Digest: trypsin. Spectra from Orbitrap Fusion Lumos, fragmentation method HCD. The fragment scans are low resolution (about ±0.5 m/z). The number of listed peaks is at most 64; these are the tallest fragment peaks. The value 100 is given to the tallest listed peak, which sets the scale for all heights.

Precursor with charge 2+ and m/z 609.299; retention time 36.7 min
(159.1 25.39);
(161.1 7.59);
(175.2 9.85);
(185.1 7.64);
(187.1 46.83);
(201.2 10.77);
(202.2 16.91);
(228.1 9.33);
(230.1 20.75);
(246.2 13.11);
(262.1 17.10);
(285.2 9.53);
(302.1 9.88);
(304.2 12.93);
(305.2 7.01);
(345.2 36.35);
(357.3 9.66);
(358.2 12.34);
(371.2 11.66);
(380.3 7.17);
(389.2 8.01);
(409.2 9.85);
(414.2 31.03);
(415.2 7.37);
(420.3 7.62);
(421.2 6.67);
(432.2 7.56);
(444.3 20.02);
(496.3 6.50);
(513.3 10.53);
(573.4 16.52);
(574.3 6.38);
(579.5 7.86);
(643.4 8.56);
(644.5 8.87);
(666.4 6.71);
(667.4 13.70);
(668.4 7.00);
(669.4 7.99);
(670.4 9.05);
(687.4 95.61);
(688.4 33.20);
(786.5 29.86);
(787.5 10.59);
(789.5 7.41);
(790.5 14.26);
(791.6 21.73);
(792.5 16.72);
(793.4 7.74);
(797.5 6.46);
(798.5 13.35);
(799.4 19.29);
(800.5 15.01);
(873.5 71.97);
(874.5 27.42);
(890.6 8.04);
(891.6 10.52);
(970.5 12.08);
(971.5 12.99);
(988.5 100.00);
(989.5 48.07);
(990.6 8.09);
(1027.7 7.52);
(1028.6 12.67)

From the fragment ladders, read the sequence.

Neutral precursor mass: 1216.583 Da, from m/z 609.299 at charge 2+.

The y ions, taken from the C-terminus, build up from water plus a proton (19.018):
y1 175.2: +156.2 = R
y2 246.2: +71.0 = A
y4 444.3: +198.1 = a gap (could be P + T, or V + V, in either order)
y5 573.4: +129.1 = E
y6 687.4: +114.0 = N
y7 786.5: +99.1 = V
y8 873.5: +87.0 = S
y9 988.5: +115.0 = D
MH+ minus the last y ion: 229.1 = a gap (could be D + N, or K/Q + T, in either order)

The b series is read from the N-terminus and starts from a proton (1.007):
b(n) 230.1: +229.1 = a gap (could be D + N, or K/Q + T, in either order)
b(n) 432.2: +202.1 = a gap (could be A + M, or C + V, or D + S, or T + T, in either order)

That gives [229.1]DSVNE[198.1]AR; these steps do not settle the rest.

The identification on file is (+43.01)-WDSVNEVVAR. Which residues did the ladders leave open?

(+43.01)-W accounts for the 229.1 gap (calc. 229.085).
VV accounts for the 198.1 gap (calc. 198.137).
Peptide mass: 1216.584 Da (calculated).

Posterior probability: 90%
What each peak is: 159.1 (Imm-W), 175.2 (y1), 202.2 (a1), 230.1 (b1), 246.2 (y2), 345.2 (b2 or y3), 414.2 (b3-H2O), 432.2 (b3), 444.3 (y4), 513.3 (b4-H2O), 573.4 (y5), 574.3 (y5 13C), 669.4 (y6-H2O), 670.4 (y6-NH3), 687.4 (y6), 688.4 (y6 13C), 786.5 (y7), 787.5 (y7 13C), 873.5 (y8), 874.5 (y8 13C), 970.5 (y9-H2O), 971.5 (y9-NH3), 988.5 (y9), 989.5 (y9 13C)